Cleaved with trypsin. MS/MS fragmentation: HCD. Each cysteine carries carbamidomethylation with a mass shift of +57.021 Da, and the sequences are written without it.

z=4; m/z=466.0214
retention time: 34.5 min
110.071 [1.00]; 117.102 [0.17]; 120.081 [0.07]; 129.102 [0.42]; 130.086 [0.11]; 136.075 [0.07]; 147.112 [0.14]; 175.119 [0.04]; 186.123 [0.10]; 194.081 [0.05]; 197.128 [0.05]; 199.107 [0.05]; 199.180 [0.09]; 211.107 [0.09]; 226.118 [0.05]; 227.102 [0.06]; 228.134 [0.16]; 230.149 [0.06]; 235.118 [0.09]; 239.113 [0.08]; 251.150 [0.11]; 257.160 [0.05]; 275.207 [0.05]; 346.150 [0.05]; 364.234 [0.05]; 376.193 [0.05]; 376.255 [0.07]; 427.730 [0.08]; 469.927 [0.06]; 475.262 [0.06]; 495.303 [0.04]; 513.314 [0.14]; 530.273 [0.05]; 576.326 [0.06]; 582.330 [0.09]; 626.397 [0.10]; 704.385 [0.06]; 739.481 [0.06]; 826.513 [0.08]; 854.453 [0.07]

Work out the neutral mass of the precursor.
Computed: 1860.056 Da. Method: (m/z − 1.00728) × 4.

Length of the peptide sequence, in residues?
Peptide length = 16 residues.

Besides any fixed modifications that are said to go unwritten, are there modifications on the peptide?
Modifications to report: none.

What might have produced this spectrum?
VQLLHTQNTSLIHTKK, 99%

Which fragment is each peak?
110.07: immonium H
129.10: y1-H2O
228.13: b2
147.11: y1
513.31: y4
130.09: y1-NH3
251.15: internal LH
626.40: y5
211.11: b2-NH3
239.11: internal HT
826.51: y7
376.26: y3
739.48: y6
704.39: y12^2+
230.15: internal TK
469.93: y12^3+
576.33: y10-H2O^2+
364.23: internal LLH
257.16: y4^2+
275.21: y2
495.30: y4-H2O

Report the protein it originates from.
Myosin-3 (MYH3, P11055), residues 1714 to 1729.

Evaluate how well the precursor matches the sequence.
Taking 466.0218 as the calculated m/z, the error equals -0.9 ppm.

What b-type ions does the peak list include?
b2.

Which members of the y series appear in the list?
y1, y2, y3, y4, y5, y6, y7 and y12.